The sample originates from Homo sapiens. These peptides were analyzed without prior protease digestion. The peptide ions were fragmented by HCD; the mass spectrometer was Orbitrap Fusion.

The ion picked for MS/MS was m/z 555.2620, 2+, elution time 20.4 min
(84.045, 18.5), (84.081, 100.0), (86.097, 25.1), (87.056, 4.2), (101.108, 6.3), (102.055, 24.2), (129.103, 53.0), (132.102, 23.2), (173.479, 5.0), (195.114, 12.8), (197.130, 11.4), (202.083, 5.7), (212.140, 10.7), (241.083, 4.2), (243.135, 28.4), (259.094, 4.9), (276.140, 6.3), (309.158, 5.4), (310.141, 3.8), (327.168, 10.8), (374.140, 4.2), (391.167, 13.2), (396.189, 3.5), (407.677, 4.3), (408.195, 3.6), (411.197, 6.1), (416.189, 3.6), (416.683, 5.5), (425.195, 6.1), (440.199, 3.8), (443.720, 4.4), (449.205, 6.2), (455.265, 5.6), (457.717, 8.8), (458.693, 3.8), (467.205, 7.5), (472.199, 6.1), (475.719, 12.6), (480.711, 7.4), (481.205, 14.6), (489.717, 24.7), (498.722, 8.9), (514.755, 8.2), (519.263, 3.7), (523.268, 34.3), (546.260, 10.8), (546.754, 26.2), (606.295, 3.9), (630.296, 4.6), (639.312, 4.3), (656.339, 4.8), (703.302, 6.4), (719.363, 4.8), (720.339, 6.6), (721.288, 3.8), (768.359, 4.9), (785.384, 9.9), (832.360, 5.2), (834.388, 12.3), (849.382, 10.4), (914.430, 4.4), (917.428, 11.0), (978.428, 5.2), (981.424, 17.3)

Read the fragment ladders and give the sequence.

The precursor has m/z 555.2620 and charge 2+, which gives a neutral mass of 1108.509 Da.

The y-ion series, read from the C-terminus, with a start of 19.018 (water plus a proton):
y1 132.102: +113.084 = L/I
y 719.363: +587.261 = a gap, not read here
y 834.388: +115.025 = D
y 981.424: +147.036 = M(+15.99)
Last y ion to MH+: 128.09 = K

Start at 1.007 (a proton) and follow the b series from the N-terminus:
b2 276.140: +275.133 = tentatively F + Q, or K + M(+15.99), order unknown
b3 391.167: +115.027 = D
b4 519.263: +128.096 = K
b5 606.295: +87.032 = S
b6 720.339: +114.044 = N
b7 849.382: +129.043 = E
b8 978.428: +129.046 = E
Remainder from the last b ion to MH+ minus water: 113.08 = L/I

Calculated mass 1108.507 Da; matched peptide KM(+15.99)DKSNEEL. Note that the steps do not separate L from I.

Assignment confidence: 0.99
Peak labels: 84.081 K-NH3 immonium | 523.268 prec-CH4SO(2+) | 243.135 y2-H2O | 546.754 prec-NH3(2+) | 86.097 L/I immonium | 489.717 b8(2+) | 102.055 E immonium | 132.102 y1 | 84.045 E-H2O immonium | 981.424 y8 | 481.205 b8-NH3(2+) | 391.167 b3 | 834.388 y7 | 917.428 y8-CH4SO | 546.260 prec-H2O(2+) | 327.168 b3-CH4SO | 212.140 b2-CH4SO | 849.382 b7 | 785.384 b7-CH4SO | 480.711 b8-H2O(2+) | 720.339 b6 | 101.108 a1 | 276.140 b2 | 425.195 b7(2+) | 455.265 b4-CH4SO | 416.683 b7-NH3(2+) | 832.360 b7-NH3 | 978.428 b8 | 656.339 b6-CH4SO | 719.363 y6 | 914.430 b8-CH4SO | 87.056 N immonium | 374.140 b3-NH3 | 606.295 b5 | 519.263 b4 | 416.189 b7-H2O(2+)